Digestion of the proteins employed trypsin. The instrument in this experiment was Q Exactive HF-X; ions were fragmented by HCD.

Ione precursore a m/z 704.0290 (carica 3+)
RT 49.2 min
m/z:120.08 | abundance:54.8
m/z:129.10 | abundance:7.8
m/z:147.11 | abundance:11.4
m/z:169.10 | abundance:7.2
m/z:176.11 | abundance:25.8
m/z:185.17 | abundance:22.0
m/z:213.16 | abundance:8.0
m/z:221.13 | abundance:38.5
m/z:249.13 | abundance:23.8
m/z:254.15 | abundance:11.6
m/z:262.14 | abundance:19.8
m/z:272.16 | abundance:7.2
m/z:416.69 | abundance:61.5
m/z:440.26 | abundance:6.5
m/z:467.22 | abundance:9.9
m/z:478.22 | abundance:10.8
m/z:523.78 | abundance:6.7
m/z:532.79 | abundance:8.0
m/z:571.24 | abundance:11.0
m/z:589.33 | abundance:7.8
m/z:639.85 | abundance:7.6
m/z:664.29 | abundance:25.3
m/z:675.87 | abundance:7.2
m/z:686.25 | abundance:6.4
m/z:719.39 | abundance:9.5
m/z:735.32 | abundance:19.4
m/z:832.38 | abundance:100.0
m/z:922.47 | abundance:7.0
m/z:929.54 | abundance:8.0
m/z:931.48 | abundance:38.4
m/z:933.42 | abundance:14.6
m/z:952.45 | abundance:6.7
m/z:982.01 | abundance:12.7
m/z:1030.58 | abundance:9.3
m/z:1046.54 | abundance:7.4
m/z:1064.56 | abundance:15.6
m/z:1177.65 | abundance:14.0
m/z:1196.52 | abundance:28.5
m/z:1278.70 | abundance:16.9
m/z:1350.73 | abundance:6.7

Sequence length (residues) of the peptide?
Number of residues: 19.

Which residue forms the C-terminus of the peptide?
K, that is, lysine.

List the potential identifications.
FTSNLRPFTLTPAGETDDK
Estimated confidence: almost certain, 99%

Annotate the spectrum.
  120.08 immonium F
  129.10 y1-H2O
  147.11 y1
  169.10 int(PA)
  221.13 a2
  249.13 b2
  262.14 y2
  416.69 y8 2+
  467.22 y9 2+
  478.22 y4
  523.78 b9-H2O 2+
  532.79 b9 2+
  571.24 int(PAGETD)
  589.33 b10 2+
  639.85 b11 2+
  664.29 y6
  719.39 b6
  735.32 y7
  832.38 y8
  922.47 y17-H2O 2+
  931.48 y17 2+
  933.42 y9
  982.01 y18 2+
  1064.56 b9
  1177.65 b10
  1278.70 b11

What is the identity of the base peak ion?
m/z: 832.38 | Ion: y8 | Description: the last 8 residues (PAGETDDK), charge 1+

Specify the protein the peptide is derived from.
Beta sliding clamp (dnaN, A0AB35FYF8, Leuconostoc gelidum), residues 348 to 366; the same sequence is also encoded elsewhere (other genes: 2).